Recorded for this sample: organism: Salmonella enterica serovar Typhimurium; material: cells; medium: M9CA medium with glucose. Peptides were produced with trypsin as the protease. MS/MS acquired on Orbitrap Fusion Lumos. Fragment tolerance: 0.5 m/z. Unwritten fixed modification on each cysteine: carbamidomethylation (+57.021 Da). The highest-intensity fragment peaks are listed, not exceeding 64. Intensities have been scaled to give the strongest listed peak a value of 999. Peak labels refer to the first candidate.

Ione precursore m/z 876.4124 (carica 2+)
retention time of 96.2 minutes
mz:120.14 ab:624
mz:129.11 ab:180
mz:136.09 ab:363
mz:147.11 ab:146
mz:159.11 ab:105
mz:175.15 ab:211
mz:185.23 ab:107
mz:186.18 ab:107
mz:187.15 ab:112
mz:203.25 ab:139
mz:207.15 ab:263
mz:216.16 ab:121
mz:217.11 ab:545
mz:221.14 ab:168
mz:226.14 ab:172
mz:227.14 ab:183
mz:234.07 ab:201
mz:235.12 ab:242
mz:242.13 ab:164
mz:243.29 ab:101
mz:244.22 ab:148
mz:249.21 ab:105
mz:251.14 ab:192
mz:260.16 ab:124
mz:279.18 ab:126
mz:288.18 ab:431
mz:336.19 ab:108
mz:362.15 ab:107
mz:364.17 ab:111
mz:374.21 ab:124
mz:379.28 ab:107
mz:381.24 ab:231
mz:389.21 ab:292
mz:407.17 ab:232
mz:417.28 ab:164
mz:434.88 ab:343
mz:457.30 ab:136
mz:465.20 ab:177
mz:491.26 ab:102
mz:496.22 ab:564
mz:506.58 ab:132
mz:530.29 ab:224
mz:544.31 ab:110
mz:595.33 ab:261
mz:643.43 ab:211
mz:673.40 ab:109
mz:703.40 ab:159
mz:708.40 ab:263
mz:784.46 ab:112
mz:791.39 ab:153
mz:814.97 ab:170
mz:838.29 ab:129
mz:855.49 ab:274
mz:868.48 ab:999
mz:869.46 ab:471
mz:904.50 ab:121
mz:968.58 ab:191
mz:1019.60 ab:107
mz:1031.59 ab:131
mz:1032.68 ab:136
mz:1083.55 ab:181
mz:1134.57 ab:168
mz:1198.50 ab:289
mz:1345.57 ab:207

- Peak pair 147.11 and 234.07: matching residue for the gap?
  The residue mass of serine (S) is 87.03, which matches the gap of 86.96.

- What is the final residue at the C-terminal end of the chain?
  K = lysine.

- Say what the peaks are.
  y1 147.11 | y2 234.07 | y3 381.24 | y4 496.22 | y5 595.33 | y6 708.40 | y7 855.49 | y8 968.58 | y9 1083.55 | y10 1198.50 | y11 1345.57 | y11^2+ 673.40 | b2 235.12 | b4 407.17 | b7 784.46 | y1-H2O 129.11 | y2-H2O 216.16 | y3-NH3 364.17 | b2-H2O 217.11 | b3-H2O 288.18 | b4-H2O 389.21 | a2 207.15 | a4 379.28

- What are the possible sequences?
  1. FSATFDDLM(+15.99)LVDFSK [secure]

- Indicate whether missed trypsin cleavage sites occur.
  Count: 0.

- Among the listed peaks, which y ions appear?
  y1, y2, y3, y4, y5, y6, y7, y8, y9, y10 and y11.